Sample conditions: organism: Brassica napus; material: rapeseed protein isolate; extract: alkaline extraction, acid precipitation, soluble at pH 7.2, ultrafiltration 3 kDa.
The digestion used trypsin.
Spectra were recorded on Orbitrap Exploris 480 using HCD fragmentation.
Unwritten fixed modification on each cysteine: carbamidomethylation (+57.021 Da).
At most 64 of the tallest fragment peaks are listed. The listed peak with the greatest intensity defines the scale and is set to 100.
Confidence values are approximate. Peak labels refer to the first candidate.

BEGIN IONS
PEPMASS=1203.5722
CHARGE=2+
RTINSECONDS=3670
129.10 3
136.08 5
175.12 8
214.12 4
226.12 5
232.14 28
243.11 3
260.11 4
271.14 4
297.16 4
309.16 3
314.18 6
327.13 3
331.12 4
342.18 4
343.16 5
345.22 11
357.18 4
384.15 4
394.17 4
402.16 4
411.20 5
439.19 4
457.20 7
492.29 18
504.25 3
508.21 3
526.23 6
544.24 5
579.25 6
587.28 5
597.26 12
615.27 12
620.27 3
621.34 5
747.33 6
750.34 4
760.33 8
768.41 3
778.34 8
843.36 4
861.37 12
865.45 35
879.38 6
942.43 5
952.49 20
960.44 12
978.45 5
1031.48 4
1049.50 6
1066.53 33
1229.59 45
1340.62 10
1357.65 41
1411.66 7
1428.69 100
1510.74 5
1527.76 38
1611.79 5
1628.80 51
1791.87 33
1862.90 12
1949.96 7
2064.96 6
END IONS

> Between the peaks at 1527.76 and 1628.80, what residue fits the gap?
Gap of 101.04 observed, consistent with residue mass 101.05 for threonine (T).

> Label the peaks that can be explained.
136.08 = Imm-Y, 175.12 = y(1), 214.12 = b(3), 232.14 = y(2), 271.14 = b(4), 314.18 = a(5), 331.12 = int. GADS, 342.18 = b(5), 343.16 = int. VGAD, 345.22 = y(3), 439.19 = b(6)-H2O, 457.20 = b(6), 492.29 = y(4), 526.23 = b(7)-H2O, 544.24 = b(7), 587.28 = a(8), 597.26 = b(8)-H2O, 615.27 = b(8), 621.34 = y(5), 750.34 = a(9), 760.33 = b(9)-H2O, 768.41 = y(6), 778.34 = b(9), 861.37 = b(10)-H2O, 865.45 = y(7), 879.38 = b(10), 952.49 = y(8), 960.44 = b(11)-H2O, 978.45 = b(11), 1031.48 = b(12)-H2O, 1049.50 = b(12), 1066.53 = y(9), 1229.59 = y(10), 1357.65 = y(11), 1411.66 = y(12)-NH3, 1428.69 = y(12), 1510.74 = y(13)-NH3, 1527.76 = y(13), 1611.79 = y(14)-NH3, 1628.80 = y(14), 1791.87 = y(15), 1862.90 = y(16), 1949.96 = y(17), 2064.96 = y(18)

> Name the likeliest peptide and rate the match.
GGVGADSAYTVAQYNSPFEFIGR
Reliability: 0.99

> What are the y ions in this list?
y1, y2, y3, y4, y5, y6, y7, y8, y9, y10, y11, y12, y13, y14, y15, y16, y17 and y18.

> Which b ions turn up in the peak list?
b3, b4, b5, b6, b7, b8, b9, b10, b11 and b12.

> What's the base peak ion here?
The annotation at m/z 1428.69 is y(12), which stands for the last 12 residues (AQYNSPFEFIGR), charge 1+.

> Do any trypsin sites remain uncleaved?
None.